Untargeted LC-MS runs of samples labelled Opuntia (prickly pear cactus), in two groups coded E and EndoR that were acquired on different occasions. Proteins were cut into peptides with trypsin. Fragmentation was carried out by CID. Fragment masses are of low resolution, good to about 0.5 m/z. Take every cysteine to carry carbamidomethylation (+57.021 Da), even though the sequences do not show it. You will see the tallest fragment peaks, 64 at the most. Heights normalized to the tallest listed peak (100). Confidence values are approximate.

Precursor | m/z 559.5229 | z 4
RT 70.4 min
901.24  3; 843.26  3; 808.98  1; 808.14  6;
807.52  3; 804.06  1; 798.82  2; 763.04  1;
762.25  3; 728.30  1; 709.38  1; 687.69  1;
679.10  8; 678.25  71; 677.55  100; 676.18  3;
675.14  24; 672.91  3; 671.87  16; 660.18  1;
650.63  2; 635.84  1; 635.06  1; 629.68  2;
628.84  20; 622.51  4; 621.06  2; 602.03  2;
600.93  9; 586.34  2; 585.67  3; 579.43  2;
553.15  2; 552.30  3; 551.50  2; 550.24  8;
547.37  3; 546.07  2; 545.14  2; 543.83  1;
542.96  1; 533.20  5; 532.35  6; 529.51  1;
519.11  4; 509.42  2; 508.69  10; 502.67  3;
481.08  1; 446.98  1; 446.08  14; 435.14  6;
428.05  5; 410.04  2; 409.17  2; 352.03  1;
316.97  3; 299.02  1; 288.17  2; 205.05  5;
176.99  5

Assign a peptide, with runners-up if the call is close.
1) GFFEVTHDVAHLTCADFLR [0.99]

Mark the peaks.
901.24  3 n/a; 843.26  3 b15^2+; 808.98  1 n/a; 808.14  6 n/a;
807.52  3 n/a; 804.06  1 n/a; 798.82  2 n/a; 763.04  1 n/a;
762.25  3 n/a; 728.30  1 n/a; 709.38  1 n/a; 687.69  1 n/a;
679.10  8 n/a; 678.25  71 n/a; 677.55  100 b12^2+; 676.18  3 n/a;
675.14  24 n/a; 672.91  3 n/a; 671.87  16 y17-18^3+; 660.18  1 n/a;
650.63  2 n/a; 635.84  1 n/a; 635.06  1 n/a; 629.68  2 n/a;
628.84  20 y16^3+; 622.51  4 n/a; 621.06  2 n/a; 602.03  2 n/a;
600.93  9 b16^3+; 586.34  2 n/a; 585.67  3 n/a; 579.43  2 n/a;
553.15  2 n/a; 552.30  3 n/a; 551.50  2 n/a; 550.24  8 y4;
547.37  3 n/a; 546.07  2 n/a; 545.14  2 n/a; 543.83  1 n/a;
542.96  1 n/a; 533.20  5 n/a; 532.35  6 n/a; 529.51  1 n/a;
519.11  4 n/a; 509.42  2 n/a; 508.69  10 n/a; 502.67  3 n/a;
481.08  1 n/a; 446.98  1 n/a; 446.08  14 b12-18^3+; 435.14  6 n/a;
428.05  5 n/a; 410.04  2 n/a; 409.17  2 n/a; 352.03  1 n/a;
316.97  3 n/a; 299.02  1 n/a; 288.17  2 y2; 205.05  5 b2;
176.99  5 n/a